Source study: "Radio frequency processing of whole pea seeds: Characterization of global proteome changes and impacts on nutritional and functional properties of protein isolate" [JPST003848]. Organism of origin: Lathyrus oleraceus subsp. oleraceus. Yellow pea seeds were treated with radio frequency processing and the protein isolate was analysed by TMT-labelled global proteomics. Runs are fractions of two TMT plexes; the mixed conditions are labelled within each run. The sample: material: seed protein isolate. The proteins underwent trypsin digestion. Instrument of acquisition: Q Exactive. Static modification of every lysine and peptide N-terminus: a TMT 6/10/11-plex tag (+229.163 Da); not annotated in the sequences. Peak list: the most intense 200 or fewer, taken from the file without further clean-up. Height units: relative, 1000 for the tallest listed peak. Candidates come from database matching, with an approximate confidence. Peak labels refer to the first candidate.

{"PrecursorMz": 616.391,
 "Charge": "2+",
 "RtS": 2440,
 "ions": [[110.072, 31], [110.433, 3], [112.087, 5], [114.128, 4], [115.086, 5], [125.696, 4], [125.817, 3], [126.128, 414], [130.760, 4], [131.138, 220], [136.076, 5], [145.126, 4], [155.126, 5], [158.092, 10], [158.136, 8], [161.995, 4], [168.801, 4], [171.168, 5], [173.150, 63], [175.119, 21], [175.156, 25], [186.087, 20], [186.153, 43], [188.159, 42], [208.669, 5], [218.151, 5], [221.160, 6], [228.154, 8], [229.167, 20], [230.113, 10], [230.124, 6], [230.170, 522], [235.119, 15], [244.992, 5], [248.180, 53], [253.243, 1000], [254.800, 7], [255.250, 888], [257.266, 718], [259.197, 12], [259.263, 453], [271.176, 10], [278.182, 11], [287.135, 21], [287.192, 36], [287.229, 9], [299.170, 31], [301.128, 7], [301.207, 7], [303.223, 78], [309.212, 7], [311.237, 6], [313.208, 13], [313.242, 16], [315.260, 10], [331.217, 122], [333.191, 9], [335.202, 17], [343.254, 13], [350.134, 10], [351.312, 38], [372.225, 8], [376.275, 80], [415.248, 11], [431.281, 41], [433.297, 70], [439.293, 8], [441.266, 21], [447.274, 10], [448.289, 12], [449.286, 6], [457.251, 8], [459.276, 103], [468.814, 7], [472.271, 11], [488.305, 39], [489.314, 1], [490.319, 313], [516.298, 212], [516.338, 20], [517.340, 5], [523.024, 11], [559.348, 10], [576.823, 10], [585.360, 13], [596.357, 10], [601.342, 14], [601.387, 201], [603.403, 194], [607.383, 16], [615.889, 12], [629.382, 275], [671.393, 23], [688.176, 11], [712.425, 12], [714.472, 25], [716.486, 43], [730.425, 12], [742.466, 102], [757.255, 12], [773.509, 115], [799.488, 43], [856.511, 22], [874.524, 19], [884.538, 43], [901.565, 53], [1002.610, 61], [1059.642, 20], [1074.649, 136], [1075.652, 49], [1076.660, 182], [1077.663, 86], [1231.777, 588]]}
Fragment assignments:
| m/z | ion |
|---|---|
| 376.28 | y(1) +K |
| 433.30 | y(2) +G |
| 490.32 | y(3) +G |
| 603.40 | y(4) +I |
| 716.49 | y(5) +L |
| 773.51 | y(6) +G |
| 901.57 | y(7) +Q |
| 331.22 | b(1) +T |
| 459.28 | b(2) +Q |
| 516.30 | b(3) +G |
| 629.38 | b(4) +L |
| 742.47 | b(5) +I |
| 799.49 | b(6) +G |
| 856.51 | b(7) +G |
| 884.54 | y(7)-NH3 |
| 441.27 | b(2)-H2O |
| 303.22 | a(1) |
| 431.28 | a(2) |
| 488.31 | a(3) |
| 601.39 | a(4) |
| 714.47 | a(5) |
| 607.38 | precursor-H2O^2+ |
| 1231.78 | precursor |
| 299.17 | int. QGL |
| 230.17 | whole tag |
| 126.13 | reporter |
| 131.14 | reporter |
Likeliest peptide: TQGLIGGK
Certainty: 99%
Modifications: only the fixed ones; Share of listed intensity explained: 47%; Source protein: Succinate-semialdehyde dehydrogenase (KIW84_010327, A0A9D4YJN2); Residues: 100-107; Taxon: Pisum sativum; Neutral mass: 1230.767 Da